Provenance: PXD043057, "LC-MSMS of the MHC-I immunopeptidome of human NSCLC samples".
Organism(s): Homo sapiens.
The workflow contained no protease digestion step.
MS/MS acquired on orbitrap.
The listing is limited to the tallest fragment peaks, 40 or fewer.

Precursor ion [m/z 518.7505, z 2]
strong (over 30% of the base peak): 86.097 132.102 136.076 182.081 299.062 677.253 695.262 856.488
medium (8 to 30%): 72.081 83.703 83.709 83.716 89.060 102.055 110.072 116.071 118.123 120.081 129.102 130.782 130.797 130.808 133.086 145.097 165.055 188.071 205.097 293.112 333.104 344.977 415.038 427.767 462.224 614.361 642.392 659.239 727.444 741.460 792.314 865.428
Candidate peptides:
  EHTPDDPLL [fairly confident]
PTMs: none
Theoretical neutral mass: 1035.4873 Da
Precursor error: -0.8 ppm
Matched intensity: 29%
Cleavages seen: 3 of 8
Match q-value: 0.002
Protein: Interferon-induced very large GTPase 1 (GVINP1, Q7Z2Y8)
Protein positions: 5-13
Peak identities:
y_1 132.102
b_6 695.262
b_7 792.314
b_6-H2O 677.253
a_1 102.055
imm. L/I 86.097
imm. H 110.072